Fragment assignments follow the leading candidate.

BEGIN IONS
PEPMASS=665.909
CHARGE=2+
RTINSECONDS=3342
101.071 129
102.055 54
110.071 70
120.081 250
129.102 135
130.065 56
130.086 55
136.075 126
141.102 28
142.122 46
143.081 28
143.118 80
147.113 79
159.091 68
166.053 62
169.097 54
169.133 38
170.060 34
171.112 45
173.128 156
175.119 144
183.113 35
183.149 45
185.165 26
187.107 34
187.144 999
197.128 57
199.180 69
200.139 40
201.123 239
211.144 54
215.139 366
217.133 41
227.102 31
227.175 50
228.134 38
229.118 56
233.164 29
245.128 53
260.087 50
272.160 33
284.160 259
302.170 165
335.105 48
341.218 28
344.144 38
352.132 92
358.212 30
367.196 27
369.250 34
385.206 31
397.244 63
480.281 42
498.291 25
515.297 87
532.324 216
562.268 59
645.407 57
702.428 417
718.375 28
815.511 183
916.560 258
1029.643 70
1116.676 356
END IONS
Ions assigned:
175.12	y1
532.32	y4
645.41	y5
702.43	y6
815.51	y7
916.56	y8
1029.64	y9
1116.68	y10
215.14	b2
302.17	b3
515.30	y4-NH3
197.13	b2-H2O
284.16	b3-H2O
397.24	b4-H2O
498.29	b5-H2O
187.14	a2
143.12	internal-LG-CO
171.11	internal-LG
173.13	internal-IS-CO
183.11	internal-IS-H2O
183.15	internal-LP-CO
201.12	internal-IS
211.14	internal-LP
217.13	internal-PF-CO
245.13	internal-PF
272.16	internal-TLG
358.21	internal-LPF
120.08	imm. F
Matches:
1. TISLTLGLPFLR - 0.99
Modified residues: none
Matched intensity: 71%
Cleavages seen: 8 of 11
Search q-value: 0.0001
Neutral mass: 1329.803 Da

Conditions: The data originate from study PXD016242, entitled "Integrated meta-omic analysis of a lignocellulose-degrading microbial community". Sample conditions: organism: SEM1b microbial consortium (Ruminiclostridium thermocellum, Coprothermobacter proteolyticus, Methanothermobacter thermautotrophicus and others); material: cells from culture; medium: spruce cellulose medium; time: 13 h. The proteins had been digested by trypsin. The instrument was Q Exactive, and the fragmentation method was HCD.